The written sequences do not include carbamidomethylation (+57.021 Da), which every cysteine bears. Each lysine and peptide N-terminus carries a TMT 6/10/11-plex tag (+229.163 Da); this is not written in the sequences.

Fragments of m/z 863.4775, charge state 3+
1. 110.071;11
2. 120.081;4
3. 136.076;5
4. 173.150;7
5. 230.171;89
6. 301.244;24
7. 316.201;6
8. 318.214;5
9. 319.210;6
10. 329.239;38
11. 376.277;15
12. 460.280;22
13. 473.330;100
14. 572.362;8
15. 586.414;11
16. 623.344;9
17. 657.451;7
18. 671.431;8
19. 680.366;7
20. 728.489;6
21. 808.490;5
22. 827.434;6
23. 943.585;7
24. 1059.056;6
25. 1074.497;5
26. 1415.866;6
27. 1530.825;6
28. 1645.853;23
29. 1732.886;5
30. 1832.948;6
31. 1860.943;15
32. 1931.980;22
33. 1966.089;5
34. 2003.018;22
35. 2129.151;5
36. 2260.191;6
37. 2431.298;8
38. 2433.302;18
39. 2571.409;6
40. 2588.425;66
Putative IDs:
1. VMYGFCSVKDSQAALPK | high
Molecular formula: C108[13C]12H193N24[15N]3O31S2
Calculated monoisotopic mass: 2587.4111 Da
Precursor error: -0.2 ppm
Matched intensity: 87%
Bond coverage: 15 of 16
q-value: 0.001
Species: Homo sapiens
Stretches of unproven order: C6-S7
Peak identities:
120.081 → imm F
136.076 → imm Y
230.171 → tag ion
301.244 → a1+
329.239 → b1+
376.277 → y1+
460.280 → b2+
473.330 → y2+
572.362 → VKD internal
586.414 → y3+
623.344 → b3+
657.451 → y4+
680.366 → b4+
728.489 → y5+
827.434 → b5+
943.585 → y7+
1074.497 → b7+
1415.866 → y9+
1530.825 → b9+
1645.853 → b10+
1732.886 → b11+
1832.948 → a12+
1860.943 → b12+
1931.980 → b13+
1966.089 → y14+
2003.018 → b14+
2129.151 → y15+
2260.191 → y16+
2588.425 → parent+

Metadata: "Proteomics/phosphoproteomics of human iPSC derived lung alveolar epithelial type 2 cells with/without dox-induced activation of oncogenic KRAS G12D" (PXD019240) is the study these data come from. This sample is of Homo sapiens origin. The sample: strain: iPSC line with NKX2-1 GFP and SFTPC tdTomato reporters; material: iPSC-derived alveolar epithelial type 2 cells; genotype: doxycycline-inducible KRAS G12D in AAVS1; extract: whole proteome; tmt mix: doxycycline vs vehicle. The digest was prepared with trypsin. Data were collected on Q Exactive HF-X. Peaks come from MaxQuant's processed lists, in which most multiply charged fragments are given as 1+.